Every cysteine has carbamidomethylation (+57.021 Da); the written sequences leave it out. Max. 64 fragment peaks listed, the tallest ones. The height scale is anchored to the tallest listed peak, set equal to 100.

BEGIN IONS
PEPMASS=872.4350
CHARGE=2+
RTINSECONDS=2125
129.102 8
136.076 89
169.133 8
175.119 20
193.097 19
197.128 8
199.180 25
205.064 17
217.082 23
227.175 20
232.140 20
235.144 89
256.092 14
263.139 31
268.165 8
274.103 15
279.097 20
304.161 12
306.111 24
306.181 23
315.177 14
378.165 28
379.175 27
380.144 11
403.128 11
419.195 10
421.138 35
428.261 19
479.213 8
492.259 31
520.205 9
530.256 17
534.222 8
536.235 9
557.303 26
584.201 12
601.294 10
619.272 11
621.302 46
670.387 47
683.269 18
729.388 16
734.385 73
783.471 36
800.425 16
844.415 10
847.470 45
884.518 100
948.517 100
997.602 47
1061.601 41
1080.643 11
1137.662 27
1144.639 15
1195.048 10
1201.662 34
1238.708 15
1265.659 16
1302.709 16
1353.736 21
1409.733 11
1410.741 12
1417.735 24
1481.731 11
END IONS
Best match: VYDTGM(+15.99)ITILEIM(+15.99)GR (prob. 99%)
Mass error: -1.6 ppm
Protein: Pyrophosphate--fructose 6-phosphate 1-phosphotransferase (pfp, A3DCA6)
Stretches of unproven order: V1-Y2
Assignments: Imm-Y = 136.076; y1 = 175.119; int(IL-CO) = 199.180; int(GM(+15.99)) = 205.064; int(DT) = 217.082; int(IL) = 227.175; y2 = 232.140; a2 = 235.144; int(DTG-H2O) = 256.092; b2 = 263.139; int(DTG) = 274.103; int(YD) = 279.097; int(TGM(+15.99)) = 306.111; y3-CH4SO = 315.177; b3 = 378.165; y3 = 379.175; int(YDT) = 380.144; int(TGM(+15.99)I) = 419.195; int(DTGM(+15.99)) = 421.138; y4-CH4SO = 428.261; b4 = 479.213; y4 = 492.259; b5 = 536.235; y5-CH4SO = 557.303; b6-CH4SO = 619.272; y5 = 621.302; y6-CH4SO = 670.387; b6 = 683.269; y6 = 734.385; y7-CH4SO = 783.471; y7 = 847.470; y8-CH4SO = 884.518; y8 = 948.517; y9-CH4SO = 997.602; y9 = 1061.601; y10-CH4SO = 1144.639; y11-CH4SO = 1201.662; y11 = 1265.659; y12-CH4SO = 1302.709; y13-CH4SO = 1417.735; y13 = 1481.731

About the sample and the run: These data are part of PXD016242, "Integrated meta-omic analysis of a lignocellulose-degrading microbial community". Experimental condition: organism: SEM1b microbial consortium (Ruminiclostridium thermocellum, Coprothermobacter proteolyticus, Methanothermobacter thermautotrophicus and others); material: cells from culture; medium: spruce cellulose medium; time: 13 h. The digestion used trypsin. MS2 spectra: HCD, acquired on Q Exactive.